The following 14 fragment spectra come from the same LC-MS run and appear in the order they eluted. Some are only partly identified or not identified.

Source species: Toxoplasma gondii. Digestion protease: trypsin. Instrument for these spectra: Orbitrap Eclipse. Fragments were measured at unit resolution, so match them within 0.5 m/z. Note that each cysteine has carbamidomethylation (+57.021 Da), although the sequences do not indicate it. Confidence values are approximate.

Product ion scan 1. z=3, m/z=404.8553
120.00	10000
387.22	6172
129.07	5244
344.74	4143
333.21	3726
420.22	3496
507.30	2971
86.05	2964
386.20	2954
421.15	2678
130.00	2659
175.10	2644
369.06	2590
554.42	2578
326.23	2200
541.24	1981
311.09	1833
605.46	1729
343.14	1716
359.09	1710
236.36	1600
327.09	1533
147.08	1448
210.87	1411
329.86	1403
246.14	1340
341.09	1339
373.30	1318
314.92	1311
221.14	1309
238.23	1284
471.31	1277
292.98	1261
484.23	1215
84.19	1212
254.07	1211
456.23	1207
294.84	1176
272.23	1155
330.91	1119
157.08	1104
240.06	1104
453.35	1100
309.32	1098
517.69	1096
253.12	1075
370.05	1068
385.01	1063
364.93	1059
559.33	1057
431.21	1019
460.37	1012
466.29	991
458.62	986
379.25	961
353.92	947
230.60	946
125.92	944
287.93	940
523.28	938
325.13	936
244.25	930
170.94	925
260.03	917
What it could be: no reliable match
Measured neutral mass: 1211.544 Da

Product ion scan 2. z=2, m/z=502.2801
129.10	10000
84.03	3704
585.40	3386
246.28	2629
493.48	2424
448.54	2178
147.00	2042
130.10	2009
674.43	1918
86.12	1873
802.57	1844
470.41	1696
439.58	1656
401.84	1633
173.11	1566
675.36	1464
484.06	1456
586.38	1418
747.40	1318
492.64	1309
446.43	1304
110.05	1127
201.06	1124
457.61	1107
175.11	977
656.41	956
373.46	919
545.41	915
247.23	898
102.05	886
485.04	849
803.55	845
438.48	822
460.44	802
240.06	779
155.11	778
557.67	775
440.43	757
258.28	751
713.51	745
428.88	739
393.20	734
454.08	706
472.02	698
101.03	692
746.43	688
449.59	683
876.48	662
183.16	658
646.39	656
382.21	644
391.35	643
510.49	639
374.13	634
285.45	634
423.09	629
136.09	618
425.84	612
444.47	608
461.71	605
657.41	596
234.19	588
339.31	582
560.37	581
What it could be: no peptide assigned
Measured neutral mass: 1002.546 Da

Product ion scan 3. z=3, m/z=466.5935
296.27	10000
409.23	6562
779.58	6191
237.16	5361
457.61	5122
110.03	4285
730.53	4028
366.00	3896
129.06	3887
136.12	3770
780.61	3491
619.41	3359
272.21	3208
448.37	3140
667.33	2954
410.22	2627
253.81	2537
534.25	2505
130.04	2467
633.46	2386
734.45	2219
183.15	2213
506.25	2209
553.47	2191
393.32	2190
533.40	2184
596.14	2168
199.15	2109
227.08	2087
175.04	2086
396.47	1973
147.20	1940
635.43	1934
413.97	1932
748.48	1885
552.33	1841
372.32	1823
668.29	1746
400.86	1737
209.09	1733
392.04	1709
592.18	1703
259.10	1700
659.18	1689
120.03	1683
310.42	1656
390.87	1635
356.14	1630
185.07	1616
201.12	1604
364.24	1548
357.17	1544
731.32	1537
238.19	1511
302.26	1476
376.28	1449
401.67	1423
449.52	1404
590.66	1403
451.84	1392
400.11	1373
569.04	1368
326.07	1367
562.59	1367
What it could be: unidentified
Measured neutral mass: 1396.759 Da

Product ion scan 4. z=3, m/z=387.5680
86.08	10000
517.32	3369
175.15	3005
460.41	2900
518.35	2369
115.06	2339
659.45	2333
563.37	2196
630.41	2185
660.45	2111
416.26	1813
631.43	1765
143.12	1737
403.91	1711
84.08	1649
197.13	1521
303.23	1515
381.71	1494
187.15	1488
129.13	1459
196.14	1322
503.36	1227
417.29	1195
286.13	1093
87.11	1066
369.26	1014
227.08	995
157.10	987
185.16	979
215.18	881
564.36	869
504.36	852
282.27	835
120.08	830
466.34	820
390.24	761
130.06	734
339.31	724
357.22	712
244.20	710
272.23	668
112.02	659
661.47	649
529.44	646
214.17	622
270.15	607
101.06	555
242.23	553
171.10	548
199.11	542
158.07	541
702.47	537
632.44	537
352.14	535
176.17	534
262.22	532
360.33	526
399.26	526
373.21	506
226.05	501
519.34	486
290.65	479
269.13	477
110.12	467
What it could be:
1. QLLSRPPPPR - 99%
Precursor error: -0.3 ppm
Matched intensity: 37%
Bonds covered: 8 of 9
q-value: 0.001
Protein: Adaptin n terminal region domain-containing protein (TGME49_221940, S8GJK1)
Measured neutral mass: 1159.682 Da
Assigned peaks: [(86.08, "immonium L/I"), (101.06, "a1+"), (157.10, "y1-H2O+"), (175.15, "y1+"), (185.16, "y3++"), (214.17, "a2+"), (242.23, "b2+"), (272.23, "y2+"), (282.27, "y5++"), (360.33, "y6++"), (369.26, "y3+"), (381.71, "parent-H2O+++"), (403.91, "y7++"), (460.41, "y8++"), (466.34, "y4+"), (563.37, "y5+"), (564.36, "y5+ M+1")]

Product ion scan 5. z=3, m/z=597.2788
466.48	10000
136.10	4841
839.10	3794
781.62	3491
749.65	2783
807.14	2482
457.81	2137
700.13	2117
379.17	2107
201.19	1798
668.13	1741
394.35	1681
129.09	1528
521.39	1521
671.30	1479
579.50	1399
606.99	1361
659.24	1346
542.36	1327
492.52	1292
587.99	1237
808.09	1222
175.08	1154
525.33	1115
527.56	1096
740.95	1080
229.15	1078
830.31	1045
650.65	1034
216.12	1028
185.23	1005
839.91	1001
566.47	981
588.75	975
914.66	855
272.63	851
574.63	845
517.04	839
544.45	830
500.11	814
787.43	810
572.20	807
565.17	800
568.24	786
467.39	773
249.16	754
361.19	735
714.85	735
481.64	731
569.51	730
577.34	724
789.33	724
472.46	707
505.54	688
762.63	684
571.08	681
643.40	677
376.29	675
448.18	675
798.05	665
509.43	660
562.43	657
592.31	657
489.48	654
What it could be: no reliable match
Measured neutral mass: 1788.815 Da

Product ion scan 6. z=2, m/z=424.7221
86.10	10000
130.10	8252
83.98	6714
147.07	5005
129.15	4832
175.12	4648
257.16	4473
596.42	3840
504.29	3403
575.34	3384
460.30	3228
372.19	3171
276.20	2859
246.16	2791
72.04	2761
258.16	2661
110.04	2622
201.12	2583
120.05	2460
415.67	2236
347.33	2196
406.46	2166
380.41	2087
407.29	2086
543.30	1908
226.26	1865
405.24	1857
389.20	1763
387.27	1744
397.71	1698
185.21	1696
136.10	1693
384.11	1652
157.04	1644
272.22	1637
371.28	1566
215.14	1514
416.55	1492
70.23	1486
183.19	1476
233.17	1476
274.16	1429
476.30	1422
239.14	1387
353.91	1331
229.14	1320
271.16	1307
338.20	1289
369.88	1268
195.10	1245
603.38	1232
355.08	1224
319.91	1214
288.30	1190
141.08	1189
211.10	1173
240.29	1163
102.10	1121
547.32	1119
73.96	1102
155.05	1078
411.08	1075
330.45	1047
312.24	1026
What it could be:
1. EATSAEIK - 65%
2. TATADEIK - 15%
Measured neutral mass: 847.430 Da
Assigned peaks for the first candidate: [(86.10, "immonium L/I"), (102.10, "a1+"), (129.15, "y1-H2O+"), (147.07, "y1+"), (183.19, "b2-H2O+"), (201.12, "b2+"), (274.16, "a3+ or y5++"), (371.28, "b4-H2O+ or y3-H2O+"), (389.20, "y3+ or b4+"), (415.67, "parent-H2O++"), (460.30, "y4+"), (547.32, "y5+")]

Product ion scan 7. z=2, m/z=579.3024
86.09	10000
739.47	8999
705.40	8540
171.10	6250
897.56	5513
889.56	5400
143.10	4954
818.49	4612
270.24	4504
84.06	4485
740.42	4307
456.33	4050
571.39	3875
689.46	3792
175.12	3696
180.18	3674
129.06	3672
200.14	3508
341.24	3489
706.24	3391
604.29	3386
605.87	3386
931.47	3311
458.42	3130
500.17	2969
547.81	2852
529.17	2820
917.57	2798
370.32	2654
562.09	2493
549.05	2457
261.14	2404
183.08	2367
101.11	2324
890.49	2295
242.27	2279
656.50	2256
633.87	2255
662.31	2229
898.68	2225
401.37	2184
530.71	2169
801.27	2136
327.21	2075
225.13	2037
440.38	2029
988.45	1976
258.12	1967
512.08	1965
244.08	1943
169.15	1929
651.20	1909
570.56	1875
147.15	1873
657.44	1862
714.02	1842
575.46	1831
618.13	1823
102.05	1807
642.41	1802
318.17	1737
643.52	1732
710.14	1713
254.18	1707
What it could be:
1. LM[+15.9949]GTPADIPAR - 95%
Precursor error: -0.7 ppm
Matched intensity: 22%
Bonds covered: 7 of 10
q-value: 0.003
Protein: Transmembrane protein (TGME49_258560, S8F763)
Measured neutral mass: 1156.590 Da
Assigned peaks: [(175.12, "y1+"), (261.14, "b2+"), (318.17, "b3+"), (370.32, "y7++"), (456.33, "y4+"), (570.56, "parent-H2O++"), (571.39, "y5+"), (642.41, "y6+"), (739.47, "y7+"), (740.42, "y7+ M+1"), (897.56, "y9+"), (898.68, "y9+ M+1")]

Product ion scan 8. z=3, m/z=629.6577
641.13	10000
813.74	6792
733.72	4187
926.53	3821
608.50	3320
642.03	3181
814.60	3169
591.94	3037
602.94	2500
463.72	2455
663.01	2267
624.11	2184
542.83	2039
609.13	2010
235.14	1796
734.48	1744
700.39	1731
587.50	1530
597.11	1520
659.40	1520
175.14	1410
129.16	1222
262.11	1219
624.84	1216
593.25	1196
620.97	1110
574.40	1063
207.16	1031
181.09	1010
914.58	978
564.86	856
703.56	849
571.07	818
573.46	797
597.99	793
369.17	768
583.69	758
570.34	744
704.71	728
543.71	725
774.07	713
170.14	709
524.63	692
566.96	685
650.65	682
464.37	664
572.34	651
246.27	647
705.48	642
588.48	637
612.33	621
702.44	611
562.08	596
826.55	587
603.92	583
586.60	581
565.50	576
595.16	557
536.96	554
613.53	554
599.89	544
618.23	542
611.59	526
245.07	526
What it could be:
1. NM[+15.9949]CGKPLRPDDVLVTR - 95%
Precursor error: +0.5 ppm
Matched intensity: 38%
Bonds covered: 9 of 15
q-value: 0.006
Protein: Uncharacterized protein (TGME49_239300, S8GG84)
Measured neutral mass: 1885.951 Da
Assigned peaks: [(175.14, "y1+"), (262.11, "b2+"), (542.83, "y14+++"), (570.34, "y5-NH3+"), (587.50, "y5+"), (588.48, "y5+ M+1"), (591.94, "y15+++"), (593.25, "b10++"), (641.13, "y11++"), (700.39, "b12++"), (702.44, "y6+"), (733.72, "y13++"), (813.74, "y14++"), (914.58, "y8+")]

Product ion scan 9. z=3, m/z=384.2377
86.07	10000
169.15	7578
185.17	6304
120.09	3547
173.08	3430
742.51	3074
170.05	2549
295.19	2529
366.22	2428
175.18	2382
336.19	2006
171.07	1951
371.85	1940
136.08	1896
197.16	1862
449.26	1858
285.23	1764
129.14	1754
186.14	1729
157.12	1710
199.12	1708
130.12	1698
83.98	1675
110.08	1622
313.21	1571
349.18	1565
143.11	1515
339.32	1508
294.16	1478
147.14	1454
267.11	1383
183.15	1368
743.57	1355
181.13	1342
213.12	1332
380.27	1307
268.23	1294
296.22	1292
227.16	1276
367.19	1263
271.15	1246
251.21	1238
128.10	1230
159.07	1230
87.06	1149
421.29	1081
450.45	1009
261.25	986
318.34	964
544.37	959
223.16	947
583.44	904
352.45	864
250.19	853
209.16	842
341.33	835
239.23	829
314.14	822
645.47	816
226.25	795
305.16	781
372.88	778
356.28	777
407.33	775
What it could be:
1. LVPVPTHLFK - 99%
Precursor error: +0.2 ppm
Matched intensity: 33%
Bonds covered: 8 of 9
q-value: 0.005
Protein: DNA/RNA non-specific endonuclease (TGME49_208710, S8FF13)
Measured neutral mass: 1149.691 Da
Assigned peaks: [(86.07, "immonium L/I"), (110.08, "immonium H"), (120.09, "immonium F"), (129.14, "y1-H2O+"), (147.14, "y1+"), (185.17, "a2+"), (213.12, "b2+"), (294.16, "y2+"), (371.85, "y6++"), (407.33, "y3+"), (421.29, "y7++"), (544.37, "y4+"), (645.47, "y5+"), (742.51, "y6+"), (743.57, "y6+ M+1")]

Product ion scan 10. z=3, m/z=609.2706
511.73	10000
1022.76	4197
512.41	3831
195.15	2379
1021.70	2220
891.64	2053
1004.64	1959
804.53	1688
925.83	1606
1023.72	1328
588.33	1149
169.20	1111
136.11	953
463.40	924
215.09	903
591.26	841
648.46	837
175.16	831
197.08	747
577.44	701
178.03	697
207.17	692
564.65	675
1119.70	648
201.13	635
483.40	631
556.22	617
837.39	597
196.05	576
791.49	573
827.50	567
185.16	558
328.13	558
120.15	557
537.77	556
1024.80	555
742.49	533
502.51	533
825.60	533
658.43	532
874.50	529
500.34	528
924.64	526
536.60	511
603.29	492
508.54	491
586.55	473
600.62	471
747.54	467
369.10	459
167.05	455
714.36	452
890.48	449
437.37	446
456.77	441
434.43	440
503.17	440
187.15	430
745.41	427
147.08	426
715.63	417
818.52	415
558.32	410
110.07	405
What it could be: unassigned
Measured neutral mass: 1824.790 Da

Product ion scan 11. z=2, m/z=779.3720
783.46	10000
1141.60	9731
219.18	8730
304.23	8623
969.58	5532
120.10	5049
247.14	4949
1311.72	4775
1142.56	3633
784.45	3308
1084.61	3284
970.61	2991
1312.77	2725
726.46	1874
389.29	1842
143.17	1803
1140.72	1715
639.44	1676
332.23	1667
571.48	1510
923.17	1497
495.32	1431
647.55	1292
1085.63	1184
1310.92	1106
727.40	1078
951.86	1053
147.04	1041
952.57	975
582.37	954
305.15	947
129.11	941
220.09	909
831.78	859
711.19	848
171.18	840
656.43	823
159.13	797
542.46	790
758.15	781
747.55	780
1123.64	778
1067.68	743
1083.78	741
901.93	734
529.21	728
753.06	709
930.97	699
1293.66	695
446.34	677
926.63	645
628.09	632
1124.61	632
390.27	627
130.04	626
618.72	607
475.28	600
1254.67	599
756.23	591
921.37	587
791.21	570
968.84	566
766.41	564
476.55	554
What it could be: no confident match
Measured neutral mass: 1556.729 Da

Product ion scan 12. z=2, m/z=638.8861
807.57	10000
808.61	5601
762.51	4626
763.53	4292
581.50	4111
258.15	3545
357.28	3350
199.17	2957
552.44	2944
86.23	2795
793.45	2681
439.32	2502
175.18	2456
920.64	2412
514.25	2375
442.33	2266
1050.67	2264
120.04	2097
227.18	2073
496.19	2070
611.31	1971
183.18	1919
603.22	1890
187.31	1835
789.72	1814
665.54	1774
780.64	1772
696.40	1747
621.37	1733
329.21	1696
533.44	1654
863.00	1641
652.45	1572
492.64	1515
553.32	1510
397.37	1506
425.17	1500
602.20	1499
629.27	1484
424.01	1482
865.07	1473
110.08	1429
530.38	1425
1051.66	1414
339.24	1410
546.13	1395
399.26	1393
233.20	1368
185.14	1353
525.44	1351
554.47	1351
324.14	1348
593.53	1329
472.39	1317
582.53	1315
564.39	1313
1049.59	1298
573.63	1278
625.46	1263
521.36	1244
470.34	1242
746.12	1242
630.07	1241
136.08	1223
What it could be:
1. SGIVLPEPPVIR - 75%
Measured neutral mass: 1275.758 Da
Assigned peaks: [(86.23, "immonium L/I"), (175.18, "y1+"), (258.15, "b3+"), (329.21, "a4+"), (339.24, "b4-H2O+"), (357.28, "b4+"), (442.33, "a5+"), (470.34, "b5+"), (564.39, "y5-NH3+"), (581.50, "y5+"), (582.53, "y5+ M+1"), (696.40, "b7+"), (793.45, "b8+"), (807.57, "y7+"), (808.61, "y7+ M+1"), (920.64, "y8+")]

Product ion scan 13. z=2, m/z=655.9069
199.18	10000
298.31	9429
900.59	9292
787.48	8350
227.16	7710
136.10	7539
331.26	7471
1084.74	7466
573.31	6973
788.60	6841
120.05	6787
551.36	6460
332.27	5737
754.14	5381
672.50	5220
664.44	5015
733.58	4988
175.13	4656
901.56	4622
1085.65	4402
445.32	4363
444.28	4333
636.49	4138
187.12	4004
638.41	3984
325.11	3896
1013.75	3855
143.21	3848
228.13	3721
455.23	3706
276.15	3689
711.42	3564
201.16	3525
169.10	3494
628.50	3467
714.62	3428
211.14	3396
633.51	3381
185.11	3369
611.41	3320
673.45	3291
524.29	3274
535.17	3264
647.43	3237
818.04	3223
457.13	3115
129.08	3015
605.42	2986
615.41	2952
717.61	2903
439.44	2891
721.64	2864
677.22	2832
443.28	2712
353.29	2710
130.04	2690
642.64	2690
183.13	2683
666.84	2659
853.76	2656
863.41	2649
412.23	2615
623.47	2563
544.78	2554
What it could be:
1. LIALLDVSPTLR - 98%
Precursor error: +1.8 ppm
Matched intensity: 31%
Bonds covered: 7 of 11
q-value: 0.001
Protein: Phospholipase, patatin family protein (TGME49_212130, S8EWW8)
Measured neutral mass: 1309.799 Da
Assigned peaks: [(175.13, "y1+"), (199.18, "a2+"), (227.16, "b2+"), (298.31, "b3+"), (524.29, "b5+"), (573.31, "y5+"), (672.50, "y6+"), (787.48, "y7+"), (900.59, "y8+"), (901.56, "y8+ M+1"), (1013.75, "y9+"), (1084.74, "y10+"), (1085.65, "y10+ M+1")]

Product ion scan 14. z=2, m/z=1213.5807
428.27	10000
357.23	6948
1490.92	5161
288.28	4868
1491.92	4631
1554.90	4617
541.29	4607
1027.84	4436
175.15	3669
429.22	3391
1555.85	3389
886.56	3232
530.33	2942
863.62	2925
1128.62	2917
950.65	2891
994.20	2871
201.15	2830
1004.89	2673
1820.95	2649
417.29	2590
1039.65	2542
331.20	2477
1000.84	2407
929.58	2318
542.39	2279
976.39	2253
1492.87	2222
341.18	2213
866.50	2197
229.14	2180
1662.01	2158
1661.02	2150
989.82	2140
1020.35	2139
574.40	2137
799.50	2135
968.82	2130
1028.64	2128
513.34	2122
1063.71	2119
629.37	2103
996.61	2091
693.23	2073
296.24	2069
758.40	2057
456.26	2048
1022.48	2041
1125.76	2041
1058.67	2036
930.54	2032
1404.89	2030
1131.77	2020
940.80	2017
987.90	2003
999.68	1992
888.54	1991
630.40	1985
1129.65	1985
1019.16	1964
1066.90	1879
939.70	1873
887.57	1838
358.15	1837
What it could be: no confident match
Measured neutral mass: 2425.147 Da